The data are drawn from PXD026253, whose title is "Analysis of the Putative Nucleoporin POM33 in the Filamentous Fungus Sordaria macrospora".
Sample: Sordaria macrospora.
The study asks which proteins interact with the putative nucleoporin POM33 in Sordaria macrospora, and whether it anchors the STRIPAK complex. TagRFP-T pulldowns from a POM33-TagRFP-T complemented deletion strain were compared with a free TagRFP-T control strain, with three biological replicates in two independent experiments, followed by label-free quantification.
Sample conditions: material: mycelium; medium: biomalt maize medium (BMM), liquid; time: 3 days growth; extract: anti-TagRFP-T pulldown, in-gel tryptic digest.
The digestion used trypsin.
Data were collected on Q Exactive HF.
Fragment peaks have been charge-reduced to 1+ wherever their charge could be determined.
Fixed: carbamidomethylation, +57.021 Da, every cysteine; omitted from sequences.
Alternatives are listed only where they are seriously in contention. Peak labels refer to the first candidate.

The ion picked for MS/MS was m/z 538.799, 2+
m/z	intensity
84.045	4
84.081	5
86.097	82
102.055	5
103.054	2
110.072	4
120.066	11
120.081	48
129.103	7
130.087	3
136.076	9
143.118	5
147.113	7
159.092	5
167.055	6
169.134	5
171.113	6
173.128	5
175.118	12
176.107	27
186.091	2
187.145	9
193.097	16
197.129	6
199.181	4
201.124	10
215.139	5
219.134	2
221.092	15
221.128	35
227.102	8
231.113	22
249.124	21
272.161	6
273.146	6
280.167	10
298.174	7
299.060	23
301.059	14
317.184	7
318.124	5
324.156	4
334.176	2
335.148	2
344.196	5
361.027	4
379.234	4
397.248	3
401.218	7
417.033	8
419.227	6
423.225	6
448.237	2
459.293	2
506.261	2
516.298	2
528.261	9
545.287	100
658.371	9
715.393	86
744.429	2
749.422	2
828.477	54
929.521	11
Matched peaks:
Imm-L/I 86.097
Imm-F 120.081
int(IG-CO) 143.118
int(IG) 171.113
y1 175.118
int(TI-CO) 187.145
int(TI-H2O) 197.129
int(TI) 215.139
a2 221.128
b2-H2O 231.113
b2 249.124
int(TIG) 272.161
y4++ 273.146
y2-NH3 318.124
y2 335.148
b3-H2O 344.196
b4-H2O 401.218
b4 419.227
y3 448.237
y4-NH3 528.261
y4 545.287
y5 658.371
y6 715.393
y7 828.477
y8 929.521
Candidates:
1. FTIGLPLCR (99%)
Formula: C49H81N13O12S
Intensity explained: 68%
Backbone bonds with an ion: 8 of 8
Taxon: Sordaria macrospora